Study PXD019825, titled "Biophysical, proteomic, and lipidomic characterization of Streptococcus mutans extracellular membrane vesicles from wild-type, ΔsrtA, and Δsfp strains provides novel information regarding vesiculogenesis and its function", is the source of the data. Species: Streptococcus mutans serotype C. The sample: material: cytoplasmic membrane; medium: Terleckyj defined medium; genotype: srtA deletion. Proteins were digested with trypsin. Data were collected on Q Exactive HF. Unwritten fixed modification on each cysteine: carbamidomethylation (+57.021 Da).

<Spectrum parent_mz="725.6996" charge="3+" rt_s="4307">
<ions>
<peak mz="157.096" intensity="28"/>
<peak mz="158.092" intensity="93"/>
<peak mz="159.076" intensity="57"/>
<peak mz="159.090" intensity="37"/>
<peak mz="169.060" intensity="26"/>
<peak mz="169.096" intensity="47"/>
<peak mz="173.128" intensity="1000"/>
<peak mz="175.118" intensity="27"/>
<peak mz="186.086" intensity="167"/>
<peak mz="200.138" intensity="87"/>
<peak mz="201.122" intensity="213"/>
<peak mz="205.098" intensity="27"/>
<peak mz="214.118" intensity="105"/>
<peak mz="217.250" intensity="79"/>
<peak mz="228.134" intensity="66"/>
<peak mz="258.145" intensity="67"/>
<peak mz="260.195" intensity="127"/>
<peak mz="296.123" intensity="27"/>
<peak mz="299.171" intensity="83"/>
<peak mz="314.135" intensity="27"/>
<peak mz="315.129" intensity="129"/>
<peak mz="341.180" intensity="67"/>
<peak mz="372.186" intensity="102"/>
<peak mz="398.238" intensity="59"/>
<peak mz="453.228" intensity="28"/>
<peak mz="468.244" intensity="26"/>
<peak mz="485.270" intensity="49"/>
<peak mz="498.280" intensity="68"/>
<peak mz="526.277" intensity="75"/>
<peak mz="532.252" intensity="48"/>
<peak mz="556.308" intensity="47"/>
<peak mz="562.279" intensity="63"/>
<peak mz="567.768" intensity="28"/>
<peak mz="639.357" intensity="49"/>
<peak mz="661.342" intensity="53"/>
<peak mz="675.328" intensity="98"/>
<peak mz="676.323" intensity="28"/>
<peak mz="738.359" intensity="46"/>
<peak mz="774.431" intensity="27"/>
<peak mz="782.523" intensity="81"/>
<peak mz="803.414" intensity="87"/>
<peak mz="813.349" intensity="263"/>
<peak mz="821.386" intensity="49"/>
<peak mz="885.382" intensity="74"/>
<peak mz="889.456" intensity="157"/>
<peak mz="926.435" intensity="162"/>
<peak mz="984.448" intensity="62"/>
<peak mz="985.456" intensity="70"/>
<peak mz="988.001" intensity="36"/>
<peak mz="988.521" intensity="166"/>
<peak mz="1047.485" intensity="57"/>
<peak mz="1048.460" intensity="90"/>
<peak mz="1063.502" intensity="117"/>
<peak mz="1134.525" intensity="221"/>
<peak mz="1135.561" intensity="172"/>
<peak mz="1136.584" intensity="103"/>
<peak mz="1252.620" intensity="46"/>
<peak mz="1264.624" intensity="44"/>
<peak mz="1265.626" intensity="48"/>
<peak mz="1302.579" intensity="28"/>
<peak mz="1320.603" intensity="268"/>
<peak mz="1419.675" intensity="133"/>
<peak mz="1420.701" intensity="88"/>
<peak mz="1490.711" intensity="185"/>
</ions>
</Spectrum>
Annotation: 260.195 = y2; 675.328 = y6; 803.414 = y7; 1047.485 = y9; 1134.525 = y10; 567.768 = y10(2+); 1320.603 = y11; 1419.675 = y12; 1490.711 = y13; 988.001 = y18(2+); 201.122 = b2; 1302.579 = y11-H2O; 341.180 = b4-H2O; 173.128 = a2; 158.092 = int GQ-CO; 159.076 = int SA; 186.086 = int GQ; 200.138 = int NI-CO; 214.118 = int VN; 228.134 = int NI; 258.145 = int VSA; 299.171 = int NIA; 372.186 = int SAVN; 398.238 = int AVNI; 159.090 = Imm-W
Proposed sequence: TVSAVNIAVWSEDKGQDDLK (90%)
PTMs: none
Elemental formula: C94H151N25O34
Share of listed intensity explained: 55%
Cleavages seen: 9 of 19
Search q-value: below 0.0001
Precursor neutral mass: 2174.077 Da
Probably mixed in: FGLAHISTGDMFR [z=2] - 175.118 = y1; 205.098 = b2; 453.228 = y3; 526.277 = b5; 639.357 = b6; 813.349 = y7; 926.435 = y8; 1063.502 = y9